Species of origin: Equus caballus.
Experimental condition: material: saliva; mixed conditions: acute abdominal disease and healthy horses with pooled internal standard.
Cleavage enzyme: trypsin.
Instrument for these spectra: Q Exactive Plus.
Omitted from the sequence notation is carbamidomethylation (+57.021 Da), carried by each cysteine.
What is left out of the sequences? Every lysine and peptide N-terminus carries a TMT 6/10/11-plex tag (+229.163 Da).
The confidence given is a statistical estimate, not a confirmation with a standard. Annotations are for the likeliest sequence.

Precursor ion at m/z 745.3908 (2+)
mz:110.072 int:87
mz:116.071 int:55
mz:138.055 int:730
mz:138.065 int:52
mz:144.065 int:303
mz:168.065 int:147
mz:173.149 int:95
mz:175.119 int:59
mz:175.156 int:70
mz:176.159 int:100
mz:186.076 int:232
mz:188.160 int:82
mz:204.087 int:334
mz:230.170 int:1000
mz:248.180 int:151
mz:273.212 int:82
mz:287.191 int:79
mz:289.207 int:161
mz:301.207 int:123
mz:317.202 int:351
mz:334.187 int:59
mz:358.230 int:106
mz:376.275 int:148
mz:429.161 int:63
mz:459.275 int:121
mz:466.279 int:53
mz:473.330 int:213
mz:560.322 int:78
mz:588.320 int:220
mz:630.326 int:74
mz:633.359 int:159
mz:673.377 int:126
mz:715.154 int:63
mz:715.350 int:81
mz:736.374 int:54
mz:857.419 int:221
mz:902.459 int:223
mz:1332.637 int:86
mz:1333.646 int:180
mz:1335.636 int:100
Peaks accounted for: 230.170 whole tag; 287.191 b1; 358.230 b2; 376.275 y1; 459.275 b3; 473.330 y2; 560.322 a4; 588.320 b4; 633.359 y3; 857.419 b7; 902.459 y6
Assignment: GATEPGDCPK
Confidence: almost certain, 99%
Alternatives: none
Chemical formula: C57[13C]8H106N14[15N]2O21S | Calculated mass: 1488.7648 Da | Matched intensity: 38% | Protein match: Fc gamma binding protein (FCGBP, A0A3Q2I7S8) | Location: 744-753 | Species: Equus caballus | Precursor neutral mass: 1488.767 Da | Termini: one end was not made by the enzyme | Residues the ladder does not order: P5-D7